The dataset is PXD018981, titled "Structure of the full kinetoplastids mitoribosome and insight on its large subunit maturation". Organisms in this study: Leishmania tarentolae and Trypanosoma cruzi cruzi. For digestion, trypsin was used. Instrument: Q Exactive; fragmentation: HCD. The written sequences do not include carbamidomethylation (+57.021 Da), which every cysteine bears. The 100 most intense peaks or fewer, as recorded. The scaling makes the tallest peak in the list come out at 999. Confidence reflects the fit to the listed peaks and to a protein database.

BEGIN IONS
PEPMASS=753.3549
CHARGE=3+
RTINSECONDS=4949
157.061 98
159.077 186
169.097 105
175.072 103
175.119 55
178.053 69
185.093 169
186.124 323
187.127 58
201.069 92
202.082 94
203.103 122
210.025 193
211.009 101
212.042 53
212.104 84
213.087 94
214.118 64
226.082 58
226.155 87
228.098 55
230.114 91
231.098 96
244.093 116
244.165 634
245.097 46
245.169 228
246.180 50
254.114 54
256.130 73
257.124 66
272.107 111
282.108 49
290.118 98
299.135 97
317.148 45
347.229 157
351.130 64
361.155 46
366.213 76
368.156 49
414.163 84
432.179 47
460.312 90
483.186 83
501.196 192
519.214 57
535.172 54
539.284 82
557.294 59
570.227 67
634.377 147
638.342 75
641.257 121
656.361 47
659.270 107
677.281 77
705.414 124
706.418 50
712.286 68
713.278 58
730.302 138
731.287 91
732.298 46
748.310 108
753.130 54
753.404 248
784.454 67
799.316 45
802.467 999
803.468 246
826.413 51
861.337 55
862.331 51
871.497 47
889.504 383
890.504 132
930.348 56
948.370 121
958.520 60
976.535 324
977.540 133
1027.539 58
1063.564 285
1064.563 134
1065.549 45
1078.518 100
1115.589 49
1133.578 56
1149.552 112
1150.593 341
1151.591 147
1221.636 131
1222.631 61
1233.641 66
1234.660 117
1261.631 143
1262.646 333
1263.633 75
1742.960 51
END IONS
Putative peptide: ETSNSSAAMSAASSSSPASSLTVK
Probability correct: 99%
Molecular formula: C89H152N26O40S | Monoisotopic mass: 2257.0380 Da | Cleavages seen: 16 of 23 | From protein: Uncharacterized protein (LtaPh_1912651, A0A640KEC3) | Protein's organism: Leishmania tarentolae | Precursor neutral mass: 2257.043 Da
Identified fragments:
* 157.061 = internal SS-H2O
* 159.077 = internal SA
* 169.097 = internal PA
* 175.072 = internal SS
* 185.093 = internal SP
* 202.082 = internal SN
* 203.103 = a2
* 212.104 = internal SAA-H2O
* 213.087 = b2-H2O
* 230.114 = internal SAA
* 231.098 = b2
* 246.180 = y2
* 256.130 = internal SPA
* 272.107 = internal AMS-H2O
* 290.118 = internal AMS
* 317.148 = internal SSAA
* 347.229 = y3
* 361.155 = internal SAAM
* 414.163 = b4-H2O
* 432.179 = b4
* 460.312 = y4
* 501.196 = b5-H2O
* 519.214 = b5
* 557.294 = internal PASSLT
* 634.377 = y6
* 659.270 = b7-H2O
* 677.281 = b7
* 705.414 = y7
* 706.418 = y7+i
* 730.302 = b8-H2O
* 731.287 = b8-NH3
* 748.310 = b8
* 784.454 = y8-H2O
* 802.467 = y8
* 803.468 = y8+i
* 861.337 = b9-H2O
* 871.497 = y9-H2O
* 889.504 = y9
* 890.504 = y9+i
* 948.370 = b10-H2O
* 958.520 = y10-H2O
* 976.535 = y10
* 977.540 = y10+i
* 1063.564 = y11
* 1064.563 = y11+i
* 1133.578 = y12-NH3
* 1150.593 = y12
* 1151.591 = y12+i
* 1221.636 = y13
* 1222.631 = y13+i